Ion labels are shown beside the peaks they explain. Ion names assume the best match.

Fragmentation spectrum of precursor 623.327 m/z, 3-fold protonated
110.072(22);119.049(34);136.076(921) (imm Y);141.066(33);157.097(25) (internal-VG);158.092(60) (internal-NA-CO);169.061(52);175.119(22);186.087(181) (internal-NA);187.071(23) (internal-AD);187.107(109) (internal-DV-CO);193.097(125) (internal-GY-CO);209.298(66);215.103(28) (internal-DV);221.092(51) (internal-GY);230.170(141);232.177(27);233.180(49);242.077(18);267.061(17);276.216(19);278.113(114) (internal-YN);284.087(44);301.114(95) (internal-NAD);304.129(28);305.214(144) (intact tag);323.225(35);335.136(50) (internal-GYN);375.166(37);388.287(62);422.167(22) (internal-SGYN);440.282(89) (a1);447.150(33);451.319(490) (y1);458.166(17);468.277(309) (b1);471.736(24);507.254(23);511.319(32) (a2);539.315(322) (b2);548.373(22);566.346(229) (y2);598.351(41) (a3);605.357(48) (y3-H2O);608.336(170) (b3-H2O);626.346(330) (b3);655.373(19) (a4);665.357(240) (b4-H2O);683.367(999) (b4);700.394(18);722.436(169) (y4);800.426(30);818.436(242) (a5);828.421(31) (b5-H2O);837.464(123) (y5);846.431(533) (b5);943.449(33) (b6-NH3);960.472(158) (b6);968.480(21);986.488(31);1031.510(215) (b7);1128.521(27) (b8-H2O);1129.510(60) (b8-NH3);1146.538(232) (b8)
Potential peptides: {"(tmtpro)-YASGYNADVGDK(tmtpro)": "99%"}
Explained intensity: 88%
Bond coverage: 10 of 11
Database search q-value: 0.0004
From protein: NADH dehydrogenase [ubiquinone] 1 alpha subcomplex subunit 10, mitochondrial (NDUFA10, A0A9F2R2L3)
Organism: Python bivittatus

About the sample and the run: Source organism: Python bivittatus. Sample conditions: material: heart ventricle tissue; mixed: pooled feeding timepoints (TMT multiplex). The protein sample was treated with trypsin for digestion. Acquired on Q Exactive HF-X. The peak lists were processed by MaxQuant, which moves fragments of known charge to their 1+ m/z.